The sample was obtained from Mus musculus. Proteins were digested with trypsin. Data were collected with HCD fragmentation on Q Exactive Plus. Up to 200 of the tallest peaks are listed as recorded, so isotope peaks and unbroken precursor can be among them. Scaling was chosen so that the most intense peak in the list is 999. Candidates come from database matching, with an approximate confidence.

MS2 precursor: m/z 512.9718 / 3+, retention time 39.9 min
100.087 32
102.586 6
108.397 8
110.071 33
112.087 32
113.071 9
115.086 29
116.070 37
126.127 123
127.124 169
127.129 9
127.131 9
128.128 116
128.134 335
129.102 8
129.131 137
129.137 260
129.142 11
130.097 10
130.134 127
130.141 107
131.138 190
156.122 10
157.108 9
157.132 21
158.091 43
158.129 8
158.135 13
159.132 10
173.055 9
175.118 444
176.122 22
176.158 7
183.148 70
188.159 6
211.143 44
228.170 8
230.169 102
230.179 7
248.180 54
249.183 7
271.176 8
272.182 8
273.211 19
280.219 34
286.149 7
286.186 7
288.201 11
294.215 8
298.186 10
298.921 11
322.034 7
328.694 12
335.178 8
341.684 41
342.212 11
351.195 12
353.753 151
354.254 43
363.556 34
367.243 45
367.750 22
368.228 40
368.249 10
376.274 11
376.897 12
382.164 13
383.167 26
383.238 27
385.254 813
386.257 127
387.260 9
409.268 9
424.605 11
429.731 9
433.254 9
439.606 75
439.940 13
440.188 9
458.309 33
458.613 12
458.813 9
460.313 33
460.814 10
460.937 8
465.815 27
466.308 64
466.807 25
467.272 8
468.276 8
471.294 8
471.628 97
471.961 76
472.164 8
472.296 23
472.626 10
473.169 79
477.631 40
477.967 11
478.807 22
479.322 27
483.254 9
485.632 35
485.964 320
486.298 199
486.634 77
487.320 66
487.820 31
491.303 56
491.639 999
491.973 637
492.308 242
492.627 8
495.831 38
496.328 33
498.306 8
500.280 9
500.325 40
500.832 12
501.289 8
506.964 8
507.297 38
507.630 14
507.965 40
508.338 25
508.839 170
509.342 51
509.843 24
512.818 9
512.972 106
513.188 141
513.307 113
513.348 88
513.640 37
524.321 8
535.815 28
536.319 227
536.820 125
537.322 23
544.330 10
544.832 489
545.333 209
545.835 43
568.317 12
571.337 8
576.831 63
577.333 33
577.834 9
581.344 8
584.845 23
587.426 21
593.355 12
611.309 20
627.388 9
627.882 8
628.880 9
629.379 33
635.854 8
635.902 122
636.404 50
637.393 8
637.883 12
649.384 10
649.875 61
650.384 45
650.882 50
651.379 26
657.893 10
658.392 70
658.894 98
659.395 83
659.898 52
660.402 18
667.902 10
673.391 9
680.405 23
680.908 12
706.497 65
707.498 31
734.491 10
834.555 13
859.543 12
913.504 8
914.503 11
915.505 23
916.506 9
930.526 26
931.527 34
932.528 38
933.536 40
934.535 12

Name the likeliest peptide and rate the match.
(+229.16)-K(+229.16)FM(+15.99)RDPIR
Certainty: firm
Other candidates: none found

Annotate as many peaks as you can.
112.087 immonium R-NH3, 126.127 reporter, 127.124 reporter, 127.129 reporter, 127.131 reporter, 128.128 reporter, 128.134 reporter, 129.131 reporter, 129.137 reporter, 129.142 reporter, 130.134 reporter, 130.141 reporter, 131.138 reporter, 157.108 y1-H2O, 158.091 y1-NH3, 175.118 y1, 176.122 y1 isotope, 230.169 whole tag, 271.176 y2-NH3, 288.201 y2, 294.215 b1^2, 328.694 y5^2, 367.243 y3-H2O, 367.750 b2^2, 368.228 y3-NH3, 368.249 b2^2 isotope, 385.254 y3, 386.257 y3 isotope, 387.260 y3 2nd isotope, 483.254 y4-NH3, 491.639 prec-CH4SO^3, 491.973 prec-CH4SO^3 isotope, 492.308 prec-CH4SO^3 2nd isotope, 500.280 y4, 506.964 prec-H2O^3, 507.297 prec-NH3^3, 507.630 prec-NH3^3 isotope, 512.972 prec^3, 513.307 prec^3 isotope, 513.640 prec^3 2nd isotope, 568.317 b5-NH3^2, 576.831 b5^2, 577.333 b5^2 isotope, 577.834 b5^2 2nd isotope, 587.426 b1, 673.391 b7-NH3^2, 706.497 a2, 707.498 a2 isotope, 734.491 b2

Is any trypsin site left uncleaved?
The sequence shows 2: after K1 and R4.

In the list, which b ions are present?
b1, b2 and b5.

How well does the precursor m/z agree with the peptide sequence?
The calculated m/z is 512.9743, so the error is -5.0 ppm.

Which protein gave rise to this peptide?
Eukaryotic initiation factor 4A-I (Eif4a1, P60843), residues 226 to 233; the same sequence is also encoded elsewhere (other genes: 1).